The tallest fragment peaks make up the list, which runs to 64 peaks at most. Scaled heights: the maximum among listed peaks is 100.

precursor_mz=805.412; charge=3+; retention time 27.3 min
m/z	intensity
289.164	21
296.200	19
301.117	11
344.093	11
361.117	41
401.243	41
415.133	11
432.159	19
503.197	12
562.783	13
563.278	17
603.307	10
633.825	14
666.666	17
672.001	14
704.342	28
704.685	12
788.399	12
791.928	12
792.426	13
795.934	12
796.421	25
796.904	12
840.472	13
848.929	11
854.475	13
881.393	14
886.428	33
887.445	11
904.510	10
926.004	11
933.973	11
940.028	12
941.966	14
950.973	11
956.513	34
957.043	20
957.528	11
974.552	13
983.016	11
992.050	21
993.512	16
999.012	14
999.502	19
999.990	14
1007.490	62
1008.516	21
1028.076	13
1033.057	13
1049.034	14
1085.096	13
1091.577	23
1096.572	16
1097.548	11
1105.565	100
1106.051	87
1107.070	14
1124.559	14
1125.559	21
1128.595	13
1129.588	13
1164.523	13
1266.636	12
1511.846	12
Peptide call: MNDAAGVARPGGTGKPEGFSLPVVS
ID confidence: fairly confident, 90%
Other candidates: none
Mods: none | Theoretical neutral mass: 2413.2060 Da | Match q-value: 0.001 | Organism: Myxococcus xanthus | Precursor neutral mass: 2413.214 Da | Order not shown by the fragments: M1-D3, G6-R9, P10-L21, P22-V23, V24-S25
Assigned peaks:
mz,ion
401.243,y4+
992.050,y21++
361.117,b3+
432.159,b4+
503.197,b5+
886.428,b9+
1105.565,b23++
344.093,b3-NH3+
415.133,b4-NH3+
296.200,PVV internal
301.117,NDA internal

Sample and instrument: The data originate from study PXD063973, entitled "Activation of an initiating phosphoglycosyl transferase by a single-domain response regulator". The sample material stems from Myxococcus xanthus DK 1622. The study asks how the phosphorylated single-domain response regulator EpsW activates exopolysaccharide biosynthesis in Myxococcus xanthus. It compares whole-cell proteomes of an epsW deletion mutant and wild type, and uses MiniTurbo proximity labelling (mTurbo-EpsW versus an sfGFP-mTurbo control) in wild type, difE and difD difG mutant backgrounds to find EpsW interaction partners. The sample: strain: DK1622 background; material: cells. Proteins were digested with trypsin. Acquired on Orbitrap Exploris 480 with HCD.